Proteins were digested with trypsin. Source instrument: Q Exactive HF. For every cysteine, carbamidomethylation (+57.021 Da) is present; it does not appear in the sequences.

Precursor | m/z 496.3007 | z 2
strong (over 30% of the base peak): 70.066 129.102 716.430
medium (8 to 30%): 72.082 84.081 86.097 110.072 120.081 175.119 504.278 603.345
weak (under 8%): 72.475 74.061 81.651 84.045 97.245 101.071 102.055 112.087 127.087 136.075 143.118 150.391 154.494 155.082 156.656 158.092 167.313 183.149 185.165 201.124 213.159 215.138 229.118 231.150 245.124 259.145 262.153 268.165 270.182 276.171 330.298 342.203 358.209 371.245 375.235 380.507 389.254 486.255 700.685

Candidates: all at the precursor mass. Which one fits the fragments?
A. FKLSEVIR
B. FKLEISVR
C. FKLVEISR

Candidate C. Per candidate, the matched b and y ions number 5 for A, 5 for B and 8 for C.

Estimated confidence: very high, 99%
Interpreted peaks: 72.082 immonium V, 84.045 immonium E-H2O, 84.081 immonium K-NH3, 86.097 immonium L/I, 102.055 immonium E, 112.087 immonium R-NH3, 120.081 immonium F, 158.092 y1-NH3, 175.119 y1, 185.165 internal LV-CO, 201.124 internal IS, 213.159 internal LV, 229.118 internal VE, 245.124 y2-NH3, 259.145 b2-NH3, 262.153 y2, 276.171 b2, 342.203 internal LVE, 358.209 y3-NH3, 371.245 b3-H2O, 375.235 y3, 389.254 b3, 504.278 y4, 603.345 y5, 716.430 y6